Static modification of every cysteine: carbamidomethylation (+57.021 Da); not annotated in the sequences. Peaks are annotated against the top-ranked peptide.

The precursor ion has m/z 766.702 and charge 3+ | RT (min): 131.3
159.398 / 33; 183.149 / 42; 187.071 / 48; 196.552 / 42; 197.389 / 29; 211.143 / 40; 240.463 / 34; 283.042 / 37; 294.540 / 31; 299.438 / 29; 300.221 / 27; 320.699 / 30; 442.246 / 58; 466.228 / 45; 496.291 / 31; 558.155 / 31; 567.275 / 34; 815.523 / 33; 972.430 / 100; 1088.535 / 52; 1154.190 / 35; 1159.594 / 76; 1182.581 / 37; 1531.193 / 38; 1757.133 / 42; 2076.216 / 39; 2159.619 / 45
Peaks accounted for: {"187.071": "b2", "466.228": "y4", "567.275": "y5", "972.430": "y8"}
Peptide: GEDFVDRPSIPLFEETFGDK
Probability: 0.90
Modified residues: none
Elemental formula: C104H152N24O35
Theoretical neutral mass: 2297.0852 Da
Bonds covered: 4 of 19
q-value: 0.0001
Source protein: Cytochrome P450 2J6-like (LOC115591998, A0A671W0W8)
Protein's organism: Sparus aurata

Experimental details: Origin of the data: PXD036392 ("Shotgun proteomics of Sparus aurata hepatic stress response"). This one is from Sparus aurata. Sample conditions: material: liver; trial: net handling; time: 45 days. The protein sample was treated with trypsin for digestion. For these measurements the instrument was Q Exactive.